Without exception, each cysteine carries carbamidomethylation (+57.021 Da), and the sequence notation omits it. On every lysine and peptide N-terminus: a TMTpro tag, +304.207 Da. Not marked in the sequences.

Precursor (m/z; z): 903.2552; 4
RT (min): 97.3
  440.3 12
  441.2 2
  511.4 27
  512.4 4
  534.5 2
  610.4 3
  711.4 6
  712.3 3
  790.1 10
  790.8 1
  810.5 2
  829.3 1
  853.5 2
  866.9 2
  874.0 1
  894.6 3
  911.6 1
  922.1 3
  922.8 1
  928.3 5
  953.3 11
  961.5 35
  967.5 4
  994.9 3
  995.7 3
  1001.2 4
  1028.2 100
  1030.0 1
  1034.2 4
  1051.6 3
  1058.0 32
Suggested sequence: GSEGKPSLTLPASAPGPEEALTTVTVAPAPR (0.90)
PTMs: only the fixed ones
Chemical formula: C147[13C]14H267N37[15N]4O51
Monoisotopic mass: 3608.9911 Da
Precursor error: +0.2 ppm
Bond coverage: 8 of 30
Residues the ladder does not order: G1-K5, P6-L10, P11-A14, P15-T23, P28-R31
Assignments: 511.4 = y5, 440.3 = y4, 953.3 = b14++, 790.1 = b10++, 711.4 = y7, 512.4 = y5 13C, 894.6 = y9-NH3, 610.4 = y6, 712.3 = y7 13C, 995.7 = y10-NH3, 534.5 = b5++, 853.5 = y17++, 810.5 = y8, 441.2 = y4 13C

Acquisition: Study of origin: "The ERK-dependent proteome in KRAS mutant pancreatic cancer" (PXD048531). Sample organism: Homo sapiens. The study maps ERK-dependent protein and phosphosite changes in KRAS mutant pancreatic cancer cell lines treated with the selective ERK1/2 inhibitor SCH772984 or DMSO for 1 and 24 h. Each cell line forms one TMTpro 16-plex set (quadruplicates per condition and time), fractionated by high-pH reversed phase and analysed for global proteome and Fe-NTA/TiO2-enriched phosphoproteome. Sample details: material: cultured cells; health: pancreatic ductal adenocarcinoma (KRAS mutant); extract: total peptides (global proteome); multiplexed conditions: SCH772984 1 uM vs vehicle (DMSO), 1 h and 24 h; fraction: 8. Enzyme: trypsin. Note that the data were acquired on Orbitrap Fusion Lumos with CID fragmentation. Fragment tolerance: 0.5 m/z.